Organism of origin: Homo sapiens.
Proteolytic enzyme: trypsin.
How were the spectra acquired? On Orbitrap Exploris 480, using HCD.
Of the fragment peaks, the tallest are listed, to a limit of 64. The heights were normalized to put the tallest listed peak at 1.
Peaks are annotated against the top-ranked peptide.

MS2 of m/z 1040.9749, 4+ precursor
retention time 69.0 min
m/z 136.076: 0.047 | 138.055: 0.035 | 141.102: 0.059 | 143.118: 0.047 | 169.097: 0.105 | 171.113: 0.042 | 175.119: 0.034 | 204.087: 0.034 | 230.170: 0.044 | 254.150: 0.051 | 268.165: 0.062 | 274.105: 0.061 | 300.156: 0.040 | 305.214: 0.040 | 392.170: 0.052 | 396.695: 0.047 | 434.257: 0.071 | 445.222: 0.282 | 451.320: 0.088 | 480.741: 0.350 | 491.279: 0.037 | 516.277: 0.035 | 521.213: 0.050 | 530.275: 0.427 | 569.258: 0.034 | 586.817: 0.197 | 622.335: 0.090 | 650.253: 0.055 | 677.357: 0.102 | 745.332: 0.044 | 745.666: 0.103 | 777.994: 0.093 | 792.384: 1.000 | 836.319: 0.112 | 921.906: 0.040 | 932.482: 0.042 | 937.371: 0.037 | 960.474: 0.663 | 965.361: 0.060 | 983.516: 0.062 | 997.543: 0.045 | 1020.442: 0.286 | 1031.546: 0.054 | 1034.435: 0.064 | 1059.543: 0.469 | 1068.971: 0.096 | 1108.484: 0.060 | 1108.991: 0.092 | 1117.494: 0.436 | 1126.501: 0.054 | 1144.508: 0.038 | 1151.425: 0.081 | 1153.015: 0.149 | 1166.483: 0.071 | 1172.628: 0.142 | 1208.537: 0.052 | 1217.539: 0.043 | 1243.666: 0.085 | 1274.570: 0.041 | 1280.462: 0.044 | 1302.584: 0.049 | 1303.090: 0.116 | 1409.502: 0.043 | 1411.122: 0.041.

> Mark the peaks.
792.384 b4, 960.474 b6, 1059.543 b7, 1117.494 y17-H3PO4^2, 1020.442 y15-H3PO4^2, 1153.015 y18-H3PO4^2, 1172.628 b8, 1303.090 y21-H3PO4^2 M+1, 836.319 y7, 169.097 int. PA, 677.357 b3, 1068.971 y16-H3PO4^2, 777.994 y17^3, 1243.666 b9, 1151.425 y10, 434.257 b1, 1166.483 y17^2, 268.165 int. PAV, 274.105 int. SEG, 965.361 y8, 141.102 int. PA-CO, 650.253 y5, 1031.546 a7, 392.170 y3, 521.213 y4, 1302.584 y21-H3PO4^2, 143.118 int. AV-CO, 1280.462 y11, 1217.539 y19-H3PO4^2, 1409.502 y12, 932.482 a6, 171.113 int. AV, 305.214 tag ion, 300.156 int. EGL, 491.279 b2, 175.119 y1

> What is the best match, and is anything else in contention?
[+304.2071]-EGWDPAVLASEGLEAPPS[+79.9663]EK[+304.2071]EEGEEGEEEC[+57.0215]GR
Confidence: 0.99

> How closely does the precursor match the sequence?
The theoretical value, m/z 1040.9748, yields a relative error of +0.1 ppm.

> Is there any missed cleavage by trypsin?
1, namely after K20.